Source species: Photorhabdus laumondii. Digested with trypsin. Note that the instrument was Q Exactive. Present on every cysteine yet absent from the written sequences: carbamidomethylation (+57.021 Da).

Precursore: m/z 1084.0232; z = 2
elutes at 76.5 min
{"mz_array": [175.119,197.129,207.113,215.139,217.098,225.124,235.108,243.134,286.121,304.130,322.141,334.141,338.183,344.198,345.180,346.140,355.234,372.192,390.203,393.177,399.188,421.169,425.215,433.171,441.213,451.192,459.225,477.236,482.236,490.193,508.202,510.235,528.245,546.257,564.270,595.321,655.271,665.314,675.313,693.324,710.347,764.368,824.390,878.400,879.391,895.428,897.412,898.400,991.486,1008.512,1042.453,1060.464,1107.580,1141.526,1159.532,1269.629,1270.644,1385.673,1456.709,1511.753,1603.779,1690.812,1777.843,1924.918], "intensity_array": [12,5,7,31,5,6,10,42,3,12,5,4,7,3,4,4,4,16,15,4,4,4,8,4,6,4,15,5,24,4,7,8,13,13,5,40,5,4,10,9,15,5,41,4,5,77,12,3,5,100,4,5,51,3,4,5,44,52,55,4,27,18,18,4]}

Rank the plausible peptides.
ELFSSFADYVLANDLGSYR
Confidence: near certain

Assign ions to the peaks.
- y1, 175.119
- y2, 338.183
- y3, 425.215
- y4, 482.236
- y5, 595.321
- y6, 710.347
- y7, 824.390
- y8, 895.428
- y9, 1008.512
- y10, 1107.580
- y11, 1270.644
- y12, 1385.673
- y13, 1456.709
- y14, 1603.779
- y15, 1690.812
- y16, 1777.843
- y17, 1924.918
- b2, 243.134
- b3, 390.203
- b4, 477.236
- b5, 564.270
- b9, 1060.464
- b10, 1159.532
- y8-NH3, 878.400
- y9-NH3, 991.486
- b2-H2O, 225.124
- b3-H2O, 372.192
- b4-H2O, 459.225
- b5-H2O, 546.257
- b7-H2O, 764.368
- b8-H2O, 879.391
- b9-H2O, 1042.453
- b10-H2O, 1141.526
- a2, 215.139
- internal FS-CO, 207.113
- internal FS-H2O, 217.098
- internal FS, 235.108
- internal FSS-H2O, 304.130
- internal FSS, 322.141
- internal FAD, 334.141
- internal SSFA, 393.177
- internal SFAD, 421.169

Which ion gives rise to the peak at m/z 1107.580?
That peak, m/z 1107.580, is y10: the last 10 residues (VLANDLGSYR), charge 1+.

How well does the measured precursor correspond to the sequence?
theoretical_mz=1084.0208; error=+2.3 ppm.

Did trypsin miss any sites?
None present.